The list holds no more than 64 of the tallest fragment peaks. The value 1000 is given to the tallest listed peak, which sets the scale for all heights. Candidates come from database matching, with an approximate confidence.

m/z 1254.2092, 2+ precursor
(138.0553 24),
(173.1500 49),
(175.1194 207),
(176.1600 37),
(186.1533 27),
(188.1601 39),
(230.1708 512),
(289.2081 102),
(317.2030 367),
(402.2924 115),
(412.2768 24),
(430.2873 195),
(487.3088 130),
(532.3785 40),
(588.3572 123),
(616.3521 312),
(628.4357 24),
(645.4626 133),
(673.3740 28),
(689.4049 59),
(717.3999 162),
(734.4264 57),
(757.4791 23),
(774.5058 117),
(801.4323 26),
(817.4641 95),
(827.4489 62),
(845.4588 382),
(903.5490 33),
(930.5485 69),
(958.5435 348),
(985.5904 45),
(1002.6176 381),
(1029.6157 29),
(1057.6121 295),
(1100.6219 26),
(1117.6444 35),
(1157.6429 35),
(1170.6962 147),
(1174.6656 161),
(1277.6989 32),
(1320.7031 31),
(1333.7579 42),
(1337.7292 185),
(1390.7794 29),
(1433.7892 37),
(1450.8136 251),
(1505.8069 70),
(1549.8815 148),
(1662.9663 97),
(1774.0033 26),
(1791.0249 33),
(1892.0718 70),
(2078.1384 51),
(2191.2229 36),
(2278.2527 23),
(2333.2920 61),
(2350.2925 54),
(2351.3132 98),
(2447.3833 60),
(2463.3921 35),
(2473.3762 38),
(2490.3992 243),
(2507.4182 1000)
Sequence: (+229.16)-SLGETQLVLYGDVEELK(+229.16)R
How sure: confident, 99%
PTMs: a TMT 6/10/11-plex tag on the N-terminus and a TMT 6/10/11-plex tag on K17; Molecular formula: C106[13C]8H189N25[15N]2O35; Precursor mass error: -0.4 ppm; Explained intensity: 89%; Bonds covered: 17 of 17; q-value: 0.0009; Protein match: Cytoskeleton-associated protein 4 (CKAP4, Q07065); Position in protein: 474-491; Organism: Homo sapiens; Residues whose order the peaks leave open: none
Interpreted peaks:
| m/z | ion |
|---|---|
| 175.12 | y1 |
| 532.38 | y2 |
| 645.46 | y3 |
| 774.51 | y4 |
| 903.55 | y5 |
| 1002.62 | y6 |
| 1117.64 | y7 |
| 1174.67 | y8 |
| 1337.73 | y9 |
| 1450.81 | y10 |
| 1549.88 | y11 |
| 1662.97 | y12 |
| 1791.02 | y13 |
| 1892.07 | y14 |
| 2078.14 | y16 |
| 2191.22 | y17 |
| 317.20 | b1 |
| 430.29 | b2 |
| 487.31 | b3 |
| 616.35 | b4 |
| 717.40 | b5 |
| 845.46 | b6 |
| 958.54 | b7 |
| 1057.61 | b8 |
| 1170.70 | b9 |
| 1333.76 | b10 |
| 1390.78 | b11 |
| 1505.81 | b12 |
| 2333.29 | b17 |
| 628.44 | y3-NH3 |
| 757.48 | y4-NH3 |
| 985.59 | y6-NH3 |
| 1100.62 | y7-NH3 |
| 1157.64 | y8-NH3 |
| 1320.70 | y9-NH3 |
| 1433.79 | y10-NH3 |
| 1774.00 | y13-NH3 |
| 412.28 | b2-H2O |
| 827.45 | b6-H2O |
| 289.21 | a1 |
| 402.29 | a2 |
| 588.36 | a4 |
| 689.40 | a5 |
| 817.46 | a6 |
| 930.55 | a7 |
| 1029.62 | a8 |
| 2507.42 | precursor |
| 230.17 | cleaved tag |

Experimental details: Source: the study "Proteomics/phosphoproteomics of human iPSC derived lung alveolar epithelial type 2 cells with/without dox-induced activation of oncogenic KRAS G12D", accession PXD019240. The biological source of the sample is Homo sapiens. The proteins were cleaved with trypsin. What were the spectra measured on? Q Exactive HF-X. Multiply charged fragments may be listed at their singly charged m/z, since the data were charge-deconvoluted.